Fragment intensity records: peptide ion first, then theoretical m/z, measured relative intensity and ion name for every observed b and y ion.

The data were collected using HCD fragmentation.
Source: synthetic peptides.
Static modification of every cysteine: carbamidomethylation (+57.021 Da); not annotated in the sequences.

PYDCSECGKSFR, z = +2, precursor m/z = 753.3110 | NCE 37
-----
175.1190:28 = y1
261.1234:21 = b2
322.1874:9 = y2
376.1503:48 = b3
377.6869:5 = y6^2
409.2194:28 = y3
536.1810:6 = b4
537.3143:7 = y4
565.7395:11 = y9^2
594.3358:31 = y5
623.2530:16 = y10^2
704.7847:7 = y11^2
754.3665:54 = y6
883.4091:31 = y7
970.4411:59 = y8
1130.4717:71 = y9
1245.4987:100 = y10
1408.5620:51 = y11
-----

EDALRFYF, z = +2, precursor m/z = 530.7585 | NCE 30
-----
166.0863:100 = y1
245.0768:22 = b2
316.1139:10 = b3
329.1496:21 = y2
585.2991:13 = b5
632.3191:48 = y4
732.3675:19 = b6
745.4032:37 = y5
816.4403:60 = y6
895.4308:23 = b7
931.4672:18 = y7
-----

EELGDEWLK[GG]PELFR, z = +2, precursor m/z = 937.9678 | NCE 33
-----
175.1190:6 = y1
259.0925:18 = b2
322.1874:5 = y2
372.1765:3 = b3
435.2714:8 = y3
544.2249:3 = b5
564.3140:2 = y4
601.8376:1 = y8^2
661.3668:100 = y5
673.2675:4 = b6
752.3832:2 = y11^2
808.9252:1 = y12^2
859.3469:4 = b7
903.5047:49 = y6
972.4309:3 = b8
1016.5887:37 = y7
1202.6681:26 = y8
1214.5688:3 = b9
1331.7107:11 = y9
1446.7375:5 = y10
1503.7590:14 = y11
1616.8431:3 = y12
-----

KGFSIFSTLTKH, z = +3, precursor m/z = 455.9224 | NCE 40
-----
156.0768:100 = y1
186.1237:5 = b2
249.6554:4 = y4^2
284.1717:18 = y2
300.1792:3 = y5^2
333.1921:10 = b3
343.6952:2 = y6^2
384.2080:2 = b7^2
385.2194:17 = y3
420.2242:18 = b4
498.3035:13 = y4
533.3082:34 = b5
599.3511:6 = y5
680.3766:4 = b6
686.3832:10 = y6
767.4086:1 = b7
833.4516:3 = y7
-----

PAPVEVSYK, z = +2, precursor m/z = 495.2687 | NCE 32
-----
147.1128:10 = y1
169.0972:53 = b2
266.1499:2 = b3
310.1761:7 = y2
397.2082:20 = y3
411.2238:100 = y7^2
446.7424:6 = y8^2
494.2609:6 = b5
496.2766:17 = y4
625.3192:34 = y5
724.3876:22 = y6
821.4404:84 = y7
892.4775:14 = y8
-----

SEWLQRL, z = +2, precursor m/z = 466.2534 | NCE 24
-----
132.1019:44 = y1
217.0819:45 = b2
288.2030:11 = y2
358.2161:39 = y5^2
403.1612:18 = b3
416.2616:35 = y3
529.3456:47 = y4
715.4250:100 = y5
800.4050:11 = b6
-----

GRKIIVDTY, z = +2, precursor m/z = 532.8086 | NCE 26
-----
182.0812:46 = y1
214.1299:2 = b2
283.1288:85 = y2
284.7001:1 = b5^2
334.2343:11 = b6^2
342.2248:4 = b3
391.7478:59 = b7^2
398.1558:14 = y3
442.2716:92 = b8^2
455.3089:15 = b4
497.2242:7 = y4
568.3929:43 = b5
610.3083:4 = y5
667.4614:87 = b6
782.4883:100 = b7
851.4873:2 = y7
883.5359:25 = b8
-----

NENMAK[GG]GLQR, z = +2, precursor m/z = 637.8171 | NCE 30
-----
175.1190:35 = y1
244.0928:49 = b2
303.1775:19 = y2
358.1357:24 = b3
473.2831:100 = y4
516.2744:20 = y8^2
580.7957:39 = y9^2
715.4210:47 = y5
786.4581:62 = y6
917.4985:47 = y7
1031.5415:66 = y8
-----